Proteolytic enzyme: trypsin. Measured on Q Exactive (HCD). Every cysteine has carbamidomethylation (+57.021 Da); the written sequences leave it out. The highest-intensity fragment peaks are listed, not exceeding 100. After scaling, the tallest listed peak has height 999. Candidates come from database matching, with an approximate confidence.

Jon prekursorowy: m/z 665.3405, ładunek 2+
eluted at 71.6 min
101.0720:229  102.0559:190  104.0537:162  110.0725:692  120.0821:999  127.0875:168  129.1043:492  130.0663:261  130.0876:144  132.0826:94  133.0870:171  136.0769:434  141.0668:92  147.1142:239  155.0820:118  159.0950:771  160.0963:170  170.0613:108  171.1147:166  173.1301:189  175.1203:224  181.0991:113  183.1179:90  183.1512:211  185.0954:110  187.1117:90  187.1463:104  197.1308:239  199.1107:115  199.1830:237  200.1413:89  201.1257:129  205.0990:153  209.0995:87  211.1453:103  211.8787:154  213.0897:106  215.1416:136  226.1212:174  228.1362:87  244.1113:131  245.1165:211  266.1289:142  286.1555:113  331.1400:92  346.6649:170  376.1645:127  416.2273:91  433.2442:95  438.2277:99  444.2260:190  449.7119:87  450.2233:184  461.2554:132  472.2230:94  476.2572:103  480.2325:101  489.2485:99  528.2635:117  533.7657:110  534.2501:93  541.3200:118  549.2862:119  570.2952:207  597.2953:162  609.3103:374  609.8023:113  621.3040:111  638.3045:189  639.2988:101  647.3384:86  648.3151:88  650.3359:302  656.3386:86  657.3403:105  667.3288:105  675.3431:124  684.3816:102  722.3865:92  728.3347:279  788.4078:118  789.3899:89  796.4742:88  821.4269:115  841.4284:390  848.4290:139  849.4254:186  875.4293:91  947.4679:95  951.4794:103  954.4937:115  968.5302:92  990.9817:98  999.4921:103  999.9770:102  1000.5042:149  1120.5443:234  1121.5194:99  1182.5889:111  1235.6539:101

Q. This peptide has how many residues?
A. A total of 12 residues.

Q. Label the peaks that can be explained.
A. 147.1142 [y1 +K], 450.2233 [y4 +STD], 597.2953 [y5 +F], 728.3347 [y6 +M], 841.4284 [y7 +I], 954.4937 [y8 +I], 1182.5889 [y11 +GGN], 205.0990 [b2 +FG], 376.1645 [b4 +GN], 489.2485 [b5 +I], 129.1043 [y1-H2O], 130.0876 [y1-NH3], 245.1165 [y2-NH3], 244.1113 [b3-H2O], 472.2230 [b5-NH3], 461.2554 [a5], 104.0537 [imm. M], 120.0821 [imm. F]

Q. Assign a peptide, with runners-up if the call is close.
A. FGGNIIMFSTDK
Confidence in the match: 0.99